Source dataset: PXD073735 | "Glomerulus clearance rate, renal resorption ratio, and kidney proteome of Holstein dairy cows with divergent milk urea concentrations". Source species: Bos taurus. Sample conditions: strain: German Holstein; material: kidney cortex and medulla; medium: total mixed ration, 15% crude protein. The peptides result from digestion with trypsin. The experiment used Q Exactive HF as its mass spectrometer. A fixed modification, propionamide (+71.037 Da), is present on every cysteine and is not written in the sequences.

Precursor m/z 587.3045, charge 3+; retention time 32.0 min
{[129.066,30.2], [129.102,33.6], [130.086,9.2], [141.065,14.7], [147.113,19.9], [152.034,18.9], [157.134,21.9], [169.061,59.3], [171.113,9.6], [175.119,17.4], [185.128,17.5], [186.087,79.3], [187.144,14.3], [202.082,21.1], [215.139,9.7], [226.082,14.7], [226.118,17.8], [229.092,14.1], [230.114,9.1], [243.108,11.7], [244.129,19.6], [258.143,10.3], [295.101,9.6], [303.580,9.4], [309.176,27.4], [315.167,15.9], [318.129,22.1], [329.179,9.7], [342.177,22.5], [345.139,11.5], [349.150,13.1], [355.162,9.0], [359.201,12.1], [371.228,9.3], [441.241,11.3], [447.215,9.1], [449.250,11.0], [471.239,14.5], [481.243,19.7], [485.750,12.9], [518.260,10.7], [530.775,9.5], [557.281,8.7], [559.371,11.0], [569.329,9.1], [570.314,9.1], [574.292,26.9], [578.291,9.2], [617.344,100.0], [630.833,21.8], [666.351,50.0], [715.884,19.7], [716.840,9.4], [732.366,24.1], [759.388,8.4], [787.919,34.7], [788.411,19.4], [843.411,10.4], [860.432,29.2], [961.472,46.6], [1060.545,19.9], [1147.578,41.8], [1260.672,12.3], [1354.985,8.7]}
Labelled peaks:
ion	m/z
y1 +K	147.113
y3 +CK	449.250
y5 +PA	617.344
y5++	309.176
y6 +D	732.366
y7 +Q	860.432
y8 +T	961.472
y8++	481.243
y9 +V	1060.545
y9++	530.775
y10 +S	1147.578
y10++	574.292
y11 +L	1260.672
y11++	630.833
y12++ +A	666.351
y13++ +V	715.884
y15++ +GS	787.919
b2 +GQ	186.087
b3 +G	243.108
y1-H2O	129.102
y1-NH3	130.086
y7-NH3	843.411
b2-NH3	169.061
b3-NH3	226.082
internal AL-CO	157.134
internal VA	171.113
internal AL	185.128
internal GSV-H2O	226.118
internal TQ	230.114
internal GSV	244.129
internal SVA	258.143
internal GSVA	315.167
internal VTQ	329.179
internal TQD	345.139
internal SVAL	371.228
internal PACK	471.239
Top candidate: GQGSVALSVTQDPACKK 99%
Molecular formula: C73H126N22O26S
Cleavages seen: 13 of 16
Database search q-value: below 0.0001
Source protein: 3-hydroxyanthranilate 3,4-dioxygenase (HAAO, Q0VCA8)
Protein positions: 267-283
Organism: Bos taurus
Measured neutral mass: 1758.892 Da